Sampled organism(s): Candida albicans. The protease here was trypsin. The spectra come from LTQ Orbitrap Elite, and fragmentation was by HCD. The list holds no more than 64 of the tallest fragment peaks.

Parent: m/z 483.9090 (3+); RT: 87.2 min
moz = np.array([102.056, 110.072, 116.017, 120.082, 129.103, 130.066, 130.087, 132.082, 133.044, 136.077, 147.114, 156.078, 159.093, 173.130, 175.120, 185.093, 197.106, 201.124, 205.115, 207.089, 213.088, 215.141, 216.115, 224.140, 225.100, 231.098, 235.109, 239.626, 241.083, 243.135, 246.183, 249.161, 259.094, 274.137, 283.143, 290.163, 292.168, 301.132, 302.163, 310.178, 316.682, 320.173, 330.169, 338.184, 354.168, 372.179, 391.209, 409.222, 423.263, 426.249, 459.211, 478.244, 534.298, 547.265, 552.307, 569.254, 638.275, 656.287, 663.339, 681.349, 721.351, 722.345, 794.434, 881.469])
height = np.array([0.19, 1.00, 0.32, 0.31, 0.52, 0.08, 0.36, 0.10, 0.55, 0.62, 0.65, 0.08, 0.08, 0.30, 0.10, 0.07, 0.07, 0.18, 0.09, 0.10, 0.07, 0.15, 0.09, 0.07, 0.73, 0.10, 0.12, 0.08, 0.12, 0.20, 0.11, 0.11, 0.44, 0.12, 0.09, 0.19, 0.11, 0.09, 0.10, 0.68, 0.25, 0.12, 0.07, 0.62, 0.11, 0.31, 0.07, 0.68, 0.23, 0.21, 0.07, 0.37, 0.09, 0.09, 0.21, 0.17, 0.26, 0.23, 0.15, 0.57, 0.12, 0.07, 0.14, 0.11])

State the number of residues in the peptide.
Peptide length = 12 residues.

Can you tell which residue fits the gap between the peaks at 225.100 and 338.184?
A difference of 113.084 is observed; it matches leucine or isoleucine (L/I), residue mass 113.084.

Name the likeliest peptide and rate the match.
  HSIAC[+57.0215]SLEELYK (confidence 99%)

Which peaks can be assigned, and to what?
147.114: y1, 310.178: y2, 423.263: y3, 552.307: y4, 681.349: y5, 794.434: y6, 881.469: y7, 225.100: b2, 338.184: b3, 409.222: b4, 205.115: b4²⁺, 569.254: b5, 656.287: b6, 129.103: y1-H2O, 130.087: y1-NH3, 292.168: y2-H2O, 534.298: y4-H2O, 663.339: y5-H2O, 207.089: b2-H2O, 320.173: b3-H2O, 391.209: b4-H2O, 638.275: b6-H2O, 197.106: a2, 173.130: int(SI-CO), 201.124: int(SI), 215.141: int(LE-CO), 231.098: int(EE-CO), 241.083: int(EE-H2O), 243.135: int(LE), 259.094: int(EE), 330.169: int(SLE), 354.168: int(LEE-H2O), 372.179: int(LEE), 459.211: int(SLEE), 102.056: imm. E, 110.072: imm. H, 133.044: imm. C(cam), 136.077: imm. Y

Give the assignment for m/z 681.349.
The peak at m/z 681.349 belongs to y5, i.e. the last 5 residues (EELYK), charge 1+.

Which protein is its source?
Type I HSP40 co-chaperone (YDJ1, A0A1D8PSQ3), residues 113 to 124.